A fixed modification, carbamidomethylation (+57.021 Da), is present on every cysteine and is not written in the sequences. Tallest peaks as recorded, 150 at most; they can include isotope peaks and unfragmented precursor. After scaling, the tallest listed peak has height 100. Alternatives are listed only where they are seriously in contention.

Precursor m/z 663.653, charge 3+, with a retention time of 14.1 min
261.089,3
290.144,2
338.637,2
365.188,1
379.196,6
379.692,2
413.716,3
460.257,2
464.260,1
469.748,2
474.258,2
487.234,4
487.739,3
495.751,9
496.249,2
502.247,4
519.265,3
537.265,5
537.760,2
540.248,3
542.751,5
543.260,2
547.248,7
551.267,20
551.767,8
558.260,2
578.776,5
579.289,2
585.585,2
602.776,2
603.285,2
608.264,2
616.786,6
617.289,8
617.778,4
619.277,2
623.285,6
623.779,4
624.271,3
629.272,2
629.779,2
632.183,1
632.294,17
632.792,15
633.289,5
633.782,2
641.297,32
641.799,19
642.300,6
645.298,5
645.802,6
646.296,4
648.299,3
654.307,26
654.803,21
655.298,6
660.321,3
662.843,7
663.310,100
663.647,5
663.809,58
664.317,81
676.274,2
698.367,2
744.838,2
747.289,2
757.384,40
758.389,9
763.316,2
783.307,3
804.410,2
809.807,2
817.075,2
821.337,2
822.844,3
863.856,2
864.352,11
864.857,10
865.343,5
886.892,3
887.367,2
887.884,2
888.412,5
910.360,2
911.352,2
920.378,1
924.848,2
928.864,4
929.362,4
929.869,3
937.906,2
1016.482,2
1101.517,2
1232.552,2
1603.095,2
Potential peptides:
1) LNHHPVQM(ox)QMPIGAEDR - confident
Formula: C83H133N27O26S2; Cleavages seen: 10 of 16; Protein match: Elongation factor G 1 (fusA1, Q1D9P5); Protein positions: 158-174; Organism: Myxococcus xanthus; Measured neutral mass: 1987.937 Da; Order not fixed by the main ion series: L1-H3, P5-V6, G13-E15, D16-R17
Annotated peaks: y2 = 290.144; b3 = 365.188; y7++ = 379.196; b7++ = 413.716; b8++ = 487.234; b8++ iso1 = 487.739; b4 = 502.247; b9-NH3++ = 542.751; y5 = 547.248; b9++ = 551.267; b9++ iso1 = 551.767; b10-NH3++ = 608.264; b10++ = 616.786; b10++ iso1 = 617.289; y6 = 660.321; precursor+++ = 663.647; b6 = 698.367; y7 = 757.384; y7 iso1 = 758.389; y8 = 888.412; y9 = 1016.482; b9 = 1101.517; b10 = 1232.552

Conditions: The sample is from Myxococcus xanthus DK 1622. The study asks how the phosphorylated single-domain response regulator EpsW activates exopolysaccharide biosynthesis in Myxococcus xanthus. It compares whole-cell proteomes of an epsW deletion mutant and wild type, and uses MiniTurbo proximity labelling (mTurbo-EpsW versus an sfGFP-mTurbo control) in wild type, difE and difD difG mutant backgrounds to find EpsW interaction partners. Conditions of this sample: strain: DK1622 background; material: cells. Peptides were generated by digestion with trypsin. The measurements used Orbitrap Exploris 480 as the mass spectrometer and HCD for fragmentation.